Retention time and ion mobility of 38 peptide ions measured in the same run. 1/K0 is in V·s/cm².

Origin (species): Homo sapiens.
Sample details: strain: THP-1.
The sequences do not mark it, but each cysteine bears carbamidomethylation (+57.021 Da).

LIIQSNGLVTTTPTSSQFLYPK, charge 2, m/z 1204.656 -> 1/K0 1.270, RT 77.6 min
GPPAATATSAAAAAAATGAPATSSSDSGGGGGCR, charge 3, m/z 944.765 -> 1/K0 1.028, RT 43.5 min
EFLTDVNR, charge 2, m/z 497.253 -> 1/K0 0.830, RT 32.8 min
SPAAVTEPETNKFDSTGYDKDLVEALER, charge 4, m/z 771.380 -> 1/K0 0.977, RT 70.8 min
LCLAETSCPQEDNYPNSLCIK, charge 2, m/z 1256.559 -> 1/K0 1.283, RT 64.8 min
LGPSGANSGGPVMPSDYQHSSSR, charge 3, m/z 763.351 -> 1/K0 0.885, RT 32.9 min
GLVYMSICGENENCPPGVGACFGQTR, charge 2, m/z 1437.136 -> 1/K0 1.346, RT 73.9 min
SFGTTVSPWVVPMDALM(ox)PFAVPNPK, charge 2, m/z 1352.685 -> 1/K0 1.346, RT 92.1 min
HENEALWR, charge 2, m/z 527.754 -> 1/K0 0.846, RT 14.2 min
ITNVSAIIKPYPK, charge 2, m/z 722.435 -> 1/K0 1.036, RT 44.4 min
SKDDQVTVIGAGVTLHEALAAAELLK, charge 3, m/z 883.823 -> 1/K0 1.007, RT 87.5 min
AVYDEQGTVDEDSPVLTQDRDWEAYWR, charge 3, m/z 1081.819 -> 1/K0 0.992, RT 77.7 min
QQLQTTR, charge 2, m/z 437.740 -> 1/K0 0.778, RT 5.5 min
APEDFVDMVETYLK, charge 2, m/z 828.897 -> 1/K0 1.071, RT 93.0 min
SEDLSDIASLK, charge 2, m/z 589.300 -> 1/K0 0.897, RT 53.1 min
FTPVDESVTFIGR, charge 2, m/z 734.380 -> 1/K0 0.984, RT 68.3 min
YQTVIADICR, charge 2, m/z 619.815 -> 1/K0 0.903, RT 45.8 min
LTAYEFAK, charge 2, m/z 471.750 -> 1/K0 0.829, RT 33.4 min
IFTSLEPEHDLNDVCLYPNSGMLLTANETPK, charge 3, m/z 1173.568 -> 1/K0 1.101, RT 83.6 min
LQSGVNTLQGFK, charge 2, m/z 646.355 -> 1/K0 0.931, RT 40.9 min
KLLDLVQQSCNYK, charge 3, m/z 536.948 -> 1/K0 0.809, RT 48.5 min
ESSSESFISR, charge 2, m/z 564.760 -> 1/K0 0.866, RT 19.6 min
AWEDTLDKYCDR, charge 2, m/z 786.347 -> 1/K0 1.032, RT 46.3 min
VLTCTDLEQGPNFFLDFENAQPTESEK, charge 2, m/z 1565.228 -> 1/K0 1.437, RT 87.5 min
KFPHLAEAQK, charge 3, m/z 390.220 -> 1/K0 0.754, RT 10.8 min
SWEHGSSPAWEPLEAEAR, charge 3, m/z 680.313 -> 1/K0 0.861, RT 56.5 min
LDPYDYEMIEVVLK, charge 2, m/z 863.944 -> 1/K0 1.091, RT 88.2 min
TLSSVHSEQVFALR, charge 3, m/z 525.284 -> 1/K0 0.810, RT 45.2 min
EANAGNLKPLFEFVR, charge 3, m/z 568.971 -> 1/K0 0.802, RT 72.7 min
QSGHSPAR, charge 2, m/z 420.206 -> 1/K0 0.822, RT 6.8 min
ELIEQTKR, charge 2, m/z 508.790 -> 1/K0 0.853, RT 7.4 min
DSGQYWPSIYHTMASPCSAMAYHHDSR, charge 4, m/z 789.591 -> 1/K0 0.969, RT 65.8 min
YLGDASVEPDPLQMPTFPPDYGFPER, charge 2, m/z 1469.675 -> 1/K0 1.400, RT 88.1 min
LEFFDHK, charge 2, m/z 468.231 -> 1/K0 0.788, RT 31.8 min
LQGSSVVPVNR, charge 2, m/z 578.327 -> 1/K0 0.878, RT 23.2 min
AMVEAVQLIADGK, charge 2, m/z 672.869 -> 1/K0 0.984, RT 66.7 min
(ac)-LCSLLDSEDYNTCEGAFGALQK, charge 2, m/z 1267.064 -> 1/K0 1.301, RT 84.7 min
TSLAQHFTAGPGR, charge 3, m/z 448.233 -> 1/K0 0.802, RT 23.1 min